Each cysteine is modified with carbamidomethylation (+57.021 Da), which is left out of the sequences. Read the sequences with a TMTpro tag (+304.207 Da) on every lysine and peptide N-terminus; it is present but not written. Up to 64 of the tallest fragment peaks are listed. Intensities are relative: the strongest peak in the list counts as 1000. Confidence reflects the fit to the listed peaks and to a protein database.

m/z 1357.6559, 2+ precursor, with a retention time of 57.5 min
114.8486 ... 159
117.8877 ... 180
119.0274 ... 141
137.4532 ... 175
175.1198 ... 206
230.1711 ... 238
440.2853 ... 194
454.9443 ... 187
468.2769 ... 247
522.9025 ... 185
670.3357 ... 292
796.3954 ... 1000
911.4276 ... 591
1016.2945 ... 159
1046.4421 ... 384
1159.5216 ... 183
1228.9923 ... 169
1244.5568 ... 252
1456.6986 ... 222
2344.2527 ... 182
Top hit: YSDESCLVVLFADDYTTANAR 90%
Modifications: only the fixed ones
Molecular formula: C112[13C]7H181N27[15N]2O41S
Calculated mass: 2713.2866 Da
Error: +3.9 ppm
Explained intensity: 67%
Protein match: Protein XRP2 (Rp2, Q9EPK2)
Protein positions: 228-248
Taxon: Mus musculus
Order taken from the database: S2-D3, E4-C6, V9-L10, F11-D13, Y15-A20
Identified fragments: 175.1198 [y1], 440.2853 [a1], 468.2769 [b1], 670.3357 [b3], 796.3954 [y7], 911.4276 [y8], 1046.4421 [b6], 1159.5216 [b7], 1244.5568 [y11], 1456.6986 [y13]

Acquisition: Derived from Mus musculus. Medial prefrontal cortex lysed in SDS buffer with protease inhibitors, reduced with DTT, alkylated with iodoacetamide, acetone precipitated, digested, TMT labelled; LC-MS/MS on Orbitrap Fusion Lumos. The sample: material: medial prefrontal cortex. Proteins were subjected to digestion with trypsin. Instrument | Orbitrap Fusion Lumos.